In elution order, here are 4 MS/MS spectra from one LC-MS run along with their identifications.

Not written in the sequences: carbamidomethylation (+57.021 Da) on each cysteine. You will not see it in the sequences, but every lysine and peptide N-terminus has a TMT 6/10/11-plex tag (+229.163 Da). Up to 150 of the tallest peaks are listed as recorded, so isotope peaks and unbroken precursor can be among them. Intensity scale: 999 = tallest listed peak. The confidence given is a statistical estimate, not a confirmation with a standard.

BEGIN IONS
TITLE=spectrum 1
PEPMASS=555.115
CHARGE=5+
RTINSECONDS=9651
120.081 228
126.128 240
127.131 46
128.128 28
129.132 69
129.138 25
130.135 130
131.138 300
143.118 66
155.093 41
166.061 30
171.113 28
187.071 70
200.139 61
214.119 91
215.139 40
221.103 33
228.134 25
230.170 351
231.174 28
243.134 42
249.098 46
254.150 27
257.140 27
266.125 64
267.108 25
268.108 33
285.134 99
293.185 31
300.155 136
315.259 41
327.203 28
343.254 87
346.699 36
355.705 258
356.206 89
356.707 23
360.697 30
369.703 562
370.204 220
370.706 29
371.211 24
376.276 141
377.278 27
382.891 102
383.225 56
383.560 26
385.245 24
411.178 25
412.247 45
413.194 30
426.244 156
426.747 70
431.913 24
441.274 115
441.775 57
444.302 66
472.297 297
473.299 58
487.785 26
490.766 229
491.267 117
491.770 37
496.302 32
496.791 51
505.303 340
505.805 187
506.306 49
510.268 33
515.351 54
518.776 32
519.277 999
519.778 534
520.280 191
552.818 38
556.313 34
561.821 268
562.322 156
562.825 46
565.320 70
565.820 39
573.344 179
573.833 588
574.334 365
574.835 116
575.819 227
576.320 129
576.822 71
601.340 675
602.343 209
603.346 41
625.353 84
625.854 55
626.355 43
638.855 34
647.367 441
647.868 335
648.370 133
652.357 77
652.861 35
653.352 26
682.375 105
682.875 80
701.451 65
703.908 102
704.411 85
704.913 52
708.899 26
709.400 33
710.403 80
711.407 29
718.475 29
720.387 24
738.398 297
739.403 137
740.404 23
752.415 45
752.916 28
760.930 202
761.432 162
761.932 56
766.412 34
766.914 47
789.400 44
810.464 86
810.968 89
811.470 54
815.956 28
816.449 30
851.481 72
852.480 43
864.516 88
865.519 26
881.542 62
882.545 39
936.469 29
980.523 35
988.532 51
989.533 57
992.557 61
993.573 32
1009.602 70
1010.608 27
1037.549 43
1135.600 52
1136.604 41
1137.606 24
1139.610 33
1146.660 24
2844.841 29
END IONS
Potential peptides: {"LEEHLEGIVNIFHQYSVRK via the M+2 peak": "99%"}
Identified fragments: 519.277 [b7²⁺], 601.340 [b3], 573.833 [y7²⁺], 369.703 [b4²⁺], 519.778 [b7²⁺ iso1], 647.367 [y8²⁺], 574.334 [y7²⁺ iso1], 230.170 [tag ion], 505.303 [y6²⁺], 647.868 [y8²⁺ iso1], 131.138 [reporter ion], 738.398 [b4], 472.297 [b2], 126.128 [reporter ion], 490.766 [b6²⁺], 120.081 [immonium F], 575.819 [b8²⁺], 370.204 [b4²⁺ iso1], 602.343 [b3 iso1], 760.930 [y10²⁺], 520.280 [b7²⁺ iso2], 505.805 [y6²⁺ iso1], 573.344 [a3], 761.432 [y10²⁺ iso1], 426.244 [b5²⁺], 376.276 [y1], 739.403 [b4 iso1], 300.155 [LEG internal], 648.370 [y8²⁺ iso2], 130.135 [reporter ion], 576.320 [b8²⁺ iso1], 491.267 [b6²⁺ iso1], 574.835 [y7²⁺ iso2], 441.274 [y5²⁺], 682.375 [b10²⁺], 703.908 [y9²⁺], 382.891 [y7³⁺], 285.134 [FH internal], 214.119 [VN internal], 810.968 [y11²⁺ iso1], 864.516 [y5-NH3], 343.254 [b1], 810.464 [y11²⁺], 704.411 [y9²⁺ iso1], 625.353 [b9²⁺], 682.875 [b10²⁺ iso1], 710.403 [a4], 851.481 [b5], 576.822 [b8²⁺ iso2], 565.320 [y7-NH3²⁺], 187.071 [EG internal], 426.747 [b5²⁺ iso1], 1009.602 [y6], 129.132 [reporter ion], 444.302 [a2], 143.118 [GI-CO internal], 701.451 [y4-NH3], 266.125 [HQ internal], 881.542 [y5], 200.139 [NI-CO internal], 473.299 [b2 iso1], 441.775 [y5²⁺ iso1], 761.932 [y10²⁺ iso2], 383.225 [y7³⁺ iso1], 625.854 [b9²⁺ iso1], 811.470 [y11²⁺ iso2], 515.351 [y2-NH3], 704.913 [y9²⁺ iso2], 496.791 [y6-NH3²⁺], 506.306 [y6²⁺ iso2], 249.098 [EH-H2O internal], 127.131 [reporter ion], 752.415 [y10-NH3²⁺], 1037.549 [b7], 852.480 [b5 iso1], 626.355 [b9²⁺ iso2], 243.134 [LE internal], 315.259 [a1], 603.346 [b3 iso2], 215.139 [LE-CO internal], 565.820 [y7-NH3²⁺ iso1], 882.545 [y5 iso1], 491.770 [b6²⁺ iso2], 980.523 [b6], 638.855 [y8-NH3²⁺], 510.268 [b7-H2O²⁺], 496.302 [y6-H2O²⁺], 360.697 [b4-H2O²⁺], 413.194 [FHQ internal], 711.407 [a4 iso1], 718.475 [y4], 370.706 [b4²⁺ iso2], 327.203 [IVN internal], 128.128 [reporter ion], 231.174 [tag ion iso1], 171.113 [GI internal], 752.916 [y10-NH3²⁺ iso1], 1010.608 [y6 iso1], 377.278 [y1 iso1], 257.140 [FH-CO internal], 383.560 [y7³⁺ iso2], 865.519 [y5-NH3 iso1], 228.134 [NI internal], 129.138 [reporter ion], 267.108 [EH internal], 1146.660 [y7], 720.387 [b4-H2O], 431.913 [y8³⁺], 371.211 [b4²⁺ iso3], 740.404 [b4 iso2]

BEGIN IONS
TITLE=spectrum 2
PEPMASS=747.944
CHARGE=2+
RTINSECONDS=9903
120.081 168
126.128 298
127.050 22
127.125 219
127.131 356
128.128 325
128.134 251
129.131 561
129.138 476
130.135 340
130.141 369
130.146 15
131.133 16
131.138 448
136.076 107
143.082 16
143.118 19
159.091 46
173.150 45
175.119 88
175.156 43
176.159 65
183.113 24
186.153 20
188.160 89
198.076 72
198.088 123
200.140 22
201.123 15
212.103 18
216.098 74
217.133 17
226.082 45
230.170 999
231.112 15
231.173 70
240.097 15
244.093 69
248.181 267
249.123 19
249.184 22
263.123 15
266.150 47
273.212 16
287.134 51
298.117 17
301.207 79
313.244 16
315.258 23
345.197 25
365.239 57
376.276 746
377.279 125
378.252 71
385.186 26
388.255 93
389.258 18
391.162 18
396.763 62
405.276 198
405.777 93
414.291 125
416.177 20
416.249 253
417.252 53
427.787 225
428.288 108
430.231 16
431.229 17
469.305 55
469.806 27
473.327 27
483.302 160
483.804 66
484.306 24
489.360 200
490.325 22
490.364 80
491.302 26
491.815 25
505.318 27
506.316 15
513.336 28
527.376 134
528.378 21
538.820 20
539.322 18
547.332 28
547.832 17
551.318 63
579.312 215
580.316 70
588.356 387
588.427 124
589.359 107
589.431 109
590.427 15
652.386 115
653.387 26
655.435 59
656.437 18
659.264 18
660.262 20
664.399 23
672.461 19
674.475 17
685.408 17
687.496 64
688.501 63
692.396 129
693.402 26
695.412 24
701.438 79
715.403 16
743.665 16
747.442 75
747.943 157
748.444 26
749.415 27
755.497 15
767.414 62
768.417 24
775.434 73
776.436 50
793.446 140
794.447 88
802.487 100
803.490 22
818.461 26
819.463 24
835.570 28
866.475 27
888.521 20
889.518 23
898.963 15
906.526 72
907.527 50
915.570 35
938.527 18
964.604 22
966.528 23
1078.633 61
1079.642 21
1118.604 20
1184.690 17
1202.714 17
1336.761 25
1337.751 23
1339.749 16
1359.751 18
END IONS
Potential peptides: {"WYITLPDK via the M+1 peak": "99%"}
Identified fragments: 230.170 [tag ion], 376.276 [y1], 129.131 [reporter ion], 129.138 [reporter ion], 131.138 [reporter ion], 588.356 [y3], 130.141 [reporter ion], 127.131 [reporter ion], 130.135 [reporter ion], 128.128 [reporter ion], 126.128 [reporter ion], 416.249 [b1], 128.134 [reporter ion], 127.125 [reporter ion], 579.312 [b2], 747.943 [precursor²⁺ iso1], 793.446 [b4], 692.396 [b3], 377.279 [y1 iso1], 136.076 [immonium Y], 589.359 [y3 iso1], 802.487 [y5], 388.255 [a1], 794.447 [b4 iso1], 701.438 [y4], 747.442 [precursor²⁺], 775.434 [b4-H2O], 906.526 [b5], 580.316 [b2 iso1], 231.173 [tag ion iso1], 551.318 [a2], 1078.633 [y7], 417.252 [b1 iso1], 907.527 [b5 iso1], 776.436 [b4-H2O iso1], 159.091 [immonium W], 915.570 [y6], 748.444 [precursor²⁺ iso2], 491.302 [y2], 693.402 [b3 iso1], 664.399 [a3], 889.518 [b5-H2O iso1], 803.490 [y5 iso1], 1079.642 [y7 iso1], 888.521 [b5-H2O], 1118.604 [b7], 389.258 [a1 iso1], 131.133 [reporter ion], 130.146 [reporter ion]

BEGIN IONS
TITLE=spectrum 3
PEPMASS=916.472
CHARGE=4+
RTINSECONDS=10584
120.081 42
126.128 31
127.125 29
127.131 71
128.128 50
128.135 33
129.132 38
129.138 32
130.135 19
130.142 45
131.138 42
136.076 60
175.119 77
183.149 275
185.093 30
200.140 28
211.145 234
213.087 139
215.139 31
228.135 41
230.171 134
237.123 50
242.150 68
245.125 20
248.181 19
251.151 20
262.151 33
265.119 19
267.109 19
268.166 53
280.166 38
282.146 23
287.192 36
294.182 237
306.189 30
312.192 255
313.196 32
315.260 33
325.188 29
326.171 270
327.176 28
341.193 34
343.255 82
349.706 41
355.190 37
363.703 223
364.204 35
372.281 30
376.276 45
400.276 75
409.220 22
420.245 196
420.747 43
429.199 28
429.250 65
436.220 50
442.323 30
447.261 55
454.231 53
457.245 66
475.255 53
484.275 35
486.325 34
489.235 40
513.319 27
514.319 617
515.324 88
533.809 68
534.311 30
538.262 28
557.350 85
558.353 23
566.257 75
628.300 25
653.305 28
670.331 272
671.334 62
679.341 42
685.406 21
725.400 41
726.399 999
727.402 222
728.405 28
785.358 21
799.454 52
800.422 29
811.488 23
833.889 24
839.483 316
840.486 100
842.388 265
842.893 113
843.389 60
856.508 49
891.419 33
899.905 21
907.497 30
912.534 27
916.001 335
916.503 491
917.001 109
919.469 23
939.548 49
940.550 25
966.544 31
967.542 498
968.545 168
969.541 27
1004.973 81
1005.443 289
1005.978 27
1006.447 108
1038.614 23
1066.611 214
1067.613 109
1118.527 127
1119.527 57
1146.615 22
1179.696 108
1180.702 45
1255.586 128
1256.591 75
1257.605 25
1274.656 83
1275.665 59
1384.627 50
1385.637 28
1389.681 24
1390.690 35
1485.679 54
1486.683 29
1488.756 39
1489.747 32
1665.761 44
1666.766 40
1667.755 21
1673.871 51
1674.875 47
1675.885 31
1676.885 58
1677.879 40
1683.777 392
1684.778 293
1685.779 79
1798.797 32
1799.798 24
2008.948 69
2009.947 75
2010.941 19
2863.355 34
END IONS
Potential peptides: {"GLNPDLQVIPLTYPLDPTTEHIYGDNFFSR via the M+1 peak": "99%"}
Identified fragments: 726.399 [b5], 514.319 [b3], 967.542 [b7], 1683.777 [y14], 839.483 [b6], 1684.778 [y14 iso1], 1005.443 [y8], 183.149 [IP-CO internal], 670.331 [y5], 326.171 [PDL internal], 842.388 [y7], 312.192 [PLT internal], 294.182 [PLT-H2O internal], 211.145 [IP internal], 727.402 [b5 iso1], 1066.611 [b8], 968.545 [b7 iso1], 213.087 [PD internal], 230.171 [tag ion], 1255.586 [y10], 1118.527 [y9], 1067.613 [b8 iso1], 1006.447 [y8 iso1], 1179.696 [b9], 840.486 [b6 iso1], 515.324 [b3 iso1], 1004.973 [y17²⁺], 1685.779 [y14 iso2], 175.119 [y1], 1256.591 [y10 iso1], 566.257 [PTTEH internal], 2009.947 [y17 iso1], 400.276 [b2], 127.131 [reporter ion], 2008.948 [y17], 242.150 [LQ internal], 671.334 [y5 iso1], 136.076 [immonium Y], 843.389 [y7 iso1], 1119.527 [y9 iso1], 1485.679 [y12], 454.231 [PDLQ internal], 475.255 [PLTY internal], 237.123 [TY-CO internal], 1384.627 [y11], 128.128 [reporter ion], 939.548 [a7], 130.142 [reporter ion], 1180.702 [b9 iso1], 1665.761 [y14-H2O], 131.138 [reporter ion], 679.341 [PTTEHI internal], 120.081 [immonium F], 228.135 [LN internal], 489.235 [YPLD internal], 1666.766 [y14-H2O iso1], 129.132 [reporter ion], 287.192 [b1], 486.325 [a3], 262.151 [y2], 128.135 [reporter ion], 313.196 [PLT internal iso1], 129.138 [reporter ion], 1798.797 [y15], 215.139 [LT internal], 126.128 [reporter ion], 185.093 [PD-CO internal], 372.281 [a2], 325.188 [LNP internal], 1486.683 [y12 iso1], 127.125 [reporter ion], 1385.637 [y11 iso1], 653.305 [y5-NH3], 429.199 [PTTE internal], 200.140 [LN-CO internal], 728.405 [b5 iso2], 327.176 [PDL internal iso1], 969.541 [b7 iso2], 940.550 [a7 iso1], 1257.605 [y10 iso2], 628.300 [y10²⁺], 1799.798 [y15 iso1], 1038.614 [a8], 811.488 [a6], 409.220 [y3], 785.358 [y6], 899.905 [y15²⁺], 251.151 [HI internal], 245.125 [y2-NH3], 265.119 [TY internal], 130.135 [reporter ion], 2010.941 [y17 iso2], 267.109 [EH internal]

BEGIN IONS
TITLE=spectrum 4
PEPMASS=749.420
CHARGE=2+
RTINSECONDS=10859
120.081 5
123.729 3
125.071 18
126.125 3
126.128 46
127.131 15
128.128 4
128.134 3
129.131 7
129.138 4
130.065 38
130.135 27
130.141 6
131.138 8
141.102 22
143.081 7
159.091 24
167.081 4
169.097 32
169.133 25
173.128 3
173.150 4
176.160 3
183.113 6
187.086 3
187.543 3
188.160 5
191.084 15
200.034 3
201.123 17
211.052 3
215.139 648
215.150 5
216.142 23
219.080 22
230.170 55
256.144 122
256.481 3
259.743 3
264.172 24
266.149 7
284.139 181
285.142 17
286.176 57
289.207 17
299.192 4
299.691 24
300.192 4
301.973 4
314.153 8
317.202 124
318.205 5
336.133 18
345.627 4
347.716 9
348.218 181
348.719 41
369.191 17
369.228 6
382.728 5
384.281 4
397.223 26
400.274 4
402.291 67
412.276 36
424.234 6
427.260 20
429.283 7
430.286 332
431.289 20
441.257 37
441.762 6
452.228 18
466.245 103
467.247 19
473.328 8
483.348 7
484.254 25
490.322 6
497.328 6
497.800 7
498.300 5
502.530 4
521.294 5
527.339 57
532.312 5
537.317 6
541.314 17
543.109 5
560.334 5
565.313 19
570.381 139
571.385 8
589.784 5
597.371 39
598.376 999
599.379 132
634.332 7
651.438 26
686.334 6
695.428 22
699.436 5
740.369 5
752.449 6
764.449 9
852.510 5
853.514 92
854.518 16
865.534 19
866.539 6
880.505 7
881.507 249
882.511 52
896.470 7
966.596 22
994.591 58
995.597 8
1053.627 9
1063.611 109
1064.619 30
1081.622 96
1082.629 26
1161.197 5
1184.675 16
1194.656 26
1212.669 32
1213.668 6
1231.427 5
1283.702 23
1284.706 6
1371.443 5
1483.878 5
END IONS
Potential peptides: {"SLPAPWLSMAPV": "99%"}
Identified fragments: 598.376 [b4], 215.139 [y2], 430.286 [b2], 881.507 [b6], 284.139 [PW internal], 570.381 [a4], 599.379 [b4 iso1], 317.202 [b1], 256.144 [PW-CO internal], 1063.611 [b8-H2O], 1081.622 [b8], 853.514 [a6], 402.291 [a2], 994.591 [b7], 286.176 [y3], 527.339 [b3], 230.170 [tag ion], 882.511 [b6 iso1], 126.128 [reporter ion], 412.276 [b2-H2O], 169.097 [PA internal], 1212.669 [b9], 1064.619 [b8-H2O iso1], 130.135 [reporter ion], 1082.629 [b8 iso1], 397.223 [PWL internal], 1194.656 [b9-H2O], 484.254 [PWLS internal], 159.091 [immonium W], 216.142 [y2 iso1], 1283.702 [b10], 966.596 [a7], 219.080 [SM internal], 141.102 [PA-CO internal], 695.428 [b5], 431.289 [b2 iso1], 565.313 [PAPWL internal], 452.228 [PAPW internal], 289.207 [a1], 285.142 [PW internal iso1], 201.123 [LS internal], 1184.675 [a9], 854.518 [a6 iso1], 191.084 [SM-CO internal], 127.131 [reporter ion], 1053.627 [a8], 131.138 [reporter ion], 995.597 [b7 iso1], 571.385 [a4 iso1], 266.149 [PAP internal], 129.131 [reporter ion], 183.113 [LS-H2O internal], 1213.668 [b9 iso1], 686.334 [PWLSMA internal], 130.141 [reporter ion], 1284.706 [b10 iso1], 318.205 [b1 iso1], 129.138 [reporter ion], 128.128 [reporter ion], 126.125 [reporter ion], 173.128 [LS-CO internal], 128.134 [reporter ion]

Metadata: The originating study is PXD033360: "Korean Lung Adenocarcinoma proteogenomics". The sample comes from Homo sapiens. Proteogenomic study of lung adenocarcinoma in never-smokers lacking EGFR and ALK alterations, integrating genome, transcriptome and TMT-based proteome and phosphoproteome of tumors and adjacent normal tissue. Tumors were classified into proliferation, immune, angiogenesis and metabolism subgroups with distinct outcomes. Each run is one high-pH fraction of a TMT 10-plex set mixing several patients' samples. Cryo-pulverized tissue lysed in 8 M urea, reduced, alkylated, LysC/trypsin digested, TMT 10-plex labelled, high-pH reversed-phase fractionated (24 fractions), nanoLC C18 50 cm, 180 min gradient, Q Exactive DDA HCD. The sample: material: lung tissue; clinical group: never-smoker lung adenocarcinoma without EGFR or ALK alteration; extract: tryptic peptides, high-pH reversed-phase fraction, global proteome; fraction: 23. Digestion was done with trypsin. MS/MS on Q Exactive, fragmentation by HCD.